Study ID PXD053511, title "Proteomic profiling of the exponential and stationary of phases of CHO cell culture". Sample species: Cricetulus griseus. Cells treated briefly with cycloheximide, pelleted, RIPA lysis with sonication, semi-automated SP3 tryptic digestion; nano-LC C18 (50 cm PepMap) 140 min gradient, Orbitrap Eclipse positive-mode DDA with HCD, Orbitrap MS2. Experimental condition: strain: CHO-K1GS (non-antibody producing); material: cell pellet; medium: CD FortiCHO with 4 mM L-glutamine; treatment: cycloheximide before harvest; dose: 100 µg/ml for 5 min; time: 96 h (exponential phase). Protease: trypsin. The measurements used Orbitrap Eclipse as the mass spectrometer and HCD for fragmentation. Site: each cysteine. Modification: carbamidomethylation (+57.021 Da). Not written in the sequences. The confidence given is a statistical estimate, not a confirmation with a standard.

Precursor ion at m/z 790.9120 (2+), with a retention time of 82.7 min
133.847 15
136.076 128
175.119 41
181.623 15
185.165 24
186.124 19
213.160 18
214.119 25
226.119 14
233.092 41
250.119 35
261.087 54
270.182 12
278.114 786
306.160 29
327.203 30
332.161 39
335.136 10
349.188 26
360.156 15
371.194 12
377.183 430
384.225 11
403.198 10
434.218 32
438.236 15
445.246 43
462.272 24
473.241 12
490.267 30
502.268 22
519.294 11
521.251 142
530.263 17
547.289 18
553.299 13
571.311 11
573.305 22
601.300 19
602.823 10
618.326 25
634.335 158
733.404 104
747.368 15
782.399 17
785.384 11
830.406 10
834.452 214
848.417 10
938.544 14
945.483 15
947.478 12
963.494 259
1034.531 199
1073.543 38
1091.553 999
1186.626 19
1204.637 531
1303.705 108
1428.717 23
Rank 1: YNVLGAETVLSQMR 0.99
Modified residues: none; Elemental formula: C68H113N19O22S; Mass error: +4.2 ppm; Share of listed intensity explained: 94%; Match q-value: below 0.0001; Neutral mass: 1579.809 Da; Order not fixed by the main ion series: Y1-N2
Peak assignments:
133.847 15 ?
136.076 128 immonium Y
175.119 41 y1
181.623 15 ?
185.165 24 int. VL-CO
186.124 19 int. NV-CO
213.160 18 int. VL
214.119 25 int. NV
226.119 14 ?
233.092 41 ?
250.119 35 a2
261.087 54 b2-NH3
270.182 12 int. VLG
278.114 786 b2
306.160 29 y2
327.203 30 int. NVL
332.161 39 ?
335.136 10 ?
349.188 26 a3
360.156 15 b3-NH3
371.194 12 int. LGAE
377.183 430 b3
384.225 11 int. NVLG
403.198 10 ?
434.218 32 y3
438.236 15 ?
445.246 43 ?
462.272 24 a4
473.241 12 b4-NH3
490.267 30 b4
502.268 22 ?
519.294 11 a5
521.251 142 y4
530.263 17 b5-NH3
547.289 18 b5
553.299 13 ?
571.311 11 ?
573.305 22 ?
601.300 19 b6-NH3
602.823 10 y11++
618.326 25 b6
634.335 158 y5
733.404 104 y6
747.368 15 b7
782.399 17 precursor-NH3++
785.384 11 ?
830.406 10 b8-H2O
834.452 214 y7
848.417 10 b8
938.544 14 ?
945.483 15 y8-H2O
947.478 12 b9
963.494 259 y8
1034.531 199 y9
1073.543 38 y10-H2O
1091.553 999 y10
1186.626 19 y11-H2O
1204.637 531 y11
1303.705 108 y12
1428.717 23 ?